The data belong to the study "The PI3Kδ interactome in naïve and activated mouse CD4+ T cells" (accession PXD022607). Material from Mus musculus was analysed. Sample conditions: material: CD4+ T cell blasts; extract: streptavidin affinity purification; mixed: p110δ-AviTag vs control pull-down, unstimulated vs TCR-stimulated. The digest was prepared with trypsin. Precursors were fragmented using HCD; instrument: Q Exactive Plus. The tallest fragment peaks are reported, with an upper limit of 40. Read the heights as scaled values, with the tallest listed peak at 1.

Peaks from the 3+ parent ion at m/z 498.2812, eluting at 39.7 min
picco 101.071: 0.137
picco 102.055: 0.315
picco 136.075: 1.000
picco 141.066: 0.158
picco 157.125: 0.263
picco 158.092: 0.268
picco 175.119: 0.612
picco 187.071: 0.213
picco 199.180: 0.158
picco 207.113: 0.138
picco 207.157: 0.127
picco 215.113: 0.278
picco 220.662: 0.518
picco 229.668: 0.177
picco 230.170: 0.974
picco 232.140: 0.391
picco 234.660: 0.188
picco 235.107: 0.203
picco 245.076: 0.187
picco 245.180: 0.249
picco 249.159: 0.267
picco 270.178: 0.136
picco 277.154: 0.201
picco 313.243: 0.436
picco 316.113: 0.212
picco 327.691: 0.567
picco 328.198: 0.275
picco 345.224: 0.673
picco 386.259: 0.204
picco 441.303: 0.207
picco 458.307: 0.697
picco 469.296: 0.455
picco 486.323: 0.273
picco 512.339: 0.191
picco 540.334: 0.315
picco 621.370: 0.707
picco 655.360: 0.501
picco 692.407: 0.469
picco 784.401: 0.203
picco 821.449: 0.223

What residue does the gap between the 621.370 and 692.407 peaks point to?
The spacing of 71.037 matches alanine (A), whose residue mass is 71.037.

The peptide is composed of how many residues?
Residue count: 11.

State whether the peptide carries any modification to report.
Yes, it has a TMT 6/10/11-plex tag on K2.

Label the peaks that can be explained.
101.071 = a1 | 102.055 = Imm-E | 136.075 = Imm-Y | 158.092 = y1-NH3 | 175.119 = y1 | 187.071 = internal AD | 207.113 = internal AY-CO | 215.113 = y2-NH3 | 230.170 = whole tag | 232.140 = y2 | 234.660 = b2-H2O^2 | 235.107 = internal AY | 245.076 = internal DE | 249.159 = internal YL-CO | 270.178 = b3-H2O^2 | 277.154 = internal YL | 316.113 = internal ADE | 327.691 = b4-H2O^2 | 328.198 = y3-NH3 | 345.224 = y3 | 458.307 = y4 | 469.296 = b2-NH3 | 486.323 = b2 | 540.334 = b3-NH3 | 621.370 = y5 | 655.360 = b4-NH3 | 692.407 = y6 | 784.401 = b5-NH3 | 821.449 = y7

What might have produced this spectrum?
QK(+229.16)ADEAYLIGR, 99%

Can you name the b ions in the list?
b2.

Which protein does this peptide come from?
Pyruvate carboxylase, mitochondrial (Pc, Q05920), residues 78 to 88; the same sequence is also encoded elsewhere (other genes: 1).

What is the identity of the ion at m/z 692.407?
The peak at m/z 692.407 is assigned to y6, which represents the last 6 residues (AYLIGR), charge 1+.